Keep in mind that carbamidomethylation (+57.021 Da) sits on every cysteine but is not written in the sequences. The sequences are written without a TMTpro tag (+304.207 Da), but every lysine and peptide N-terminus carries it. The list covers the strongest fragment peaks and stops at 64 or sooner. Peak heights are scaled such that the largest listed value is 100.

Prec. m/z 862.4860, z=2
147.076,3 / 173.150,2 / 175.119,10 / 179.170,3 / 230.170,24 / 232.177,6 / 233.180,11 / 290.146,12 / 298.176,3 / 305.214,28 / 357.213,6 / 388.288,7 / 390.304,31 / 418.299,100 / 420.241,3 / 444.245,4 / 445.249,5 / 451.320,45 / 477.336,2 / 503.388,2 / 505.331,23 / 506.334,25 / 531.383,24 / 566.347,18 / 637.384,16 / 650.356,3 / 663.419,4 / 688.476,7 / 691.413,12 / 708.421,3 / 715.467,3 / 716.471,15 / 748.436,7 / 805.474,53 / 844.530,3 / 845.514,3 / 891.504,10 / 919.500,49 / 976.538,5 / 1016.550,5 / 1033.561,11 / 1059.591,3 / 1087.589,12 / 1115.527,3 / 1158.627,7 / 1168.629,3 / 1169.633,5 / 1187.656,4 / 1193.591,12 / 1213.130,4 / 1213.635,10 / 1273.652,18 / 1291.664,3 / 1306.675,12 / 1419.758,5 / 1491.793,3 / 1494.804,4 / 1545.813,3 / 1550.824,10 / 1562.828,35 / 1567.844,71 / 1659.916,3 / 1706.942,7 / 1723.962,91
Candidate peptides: {"LLCGGNPAADK": "very strong"}
Modified residues: only the fixed ones | Elemental formula: C62[13C]14H128N16[15N]4O22S | Theoretical neutral mass: 1722.9584 Da | Precursor mass error: -0.5 ppm | Intensity explained: 62% | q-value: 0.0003 | Organism: Python bivittatus | Neutral mass: 1722.957 Da | Order not fixed by the main ion series: G5-N6
Peak labels: 305.214 whole tag | 390.304 a1 | 418.299 b1 | 451.320 y1 | 503.388 a2 | 531.383 b2 | 566.347 y2 | 637.384 y3 | 663.419 a3 | 691.413 b3 | 708.421 y4 | 748.436 b4 | 805.474 y5 | 891.504 a6 | 919.500 b6 | 976.538 y7 | 1016.550 b7 | 1033.561 y8 | 1059.591 a8 | 1087.589 b8 | 1158.627 b9 | 1193.591 y9 | 1273.652 b10 | 1306.675 y10 | 1723.962 p

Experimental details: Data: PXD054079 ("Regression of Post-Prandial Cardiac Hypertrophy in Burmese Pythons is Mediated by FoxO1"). The specimen is from Python bivittatus. Sample conditions: material: heart ventricle tissue; mixed: pooled feeding timepoints (TMT multiplex). For digestion, trypsin was used. Spectrometer: Q Exactive HF-X. Note that fragments of known charge are reported as if singly charged.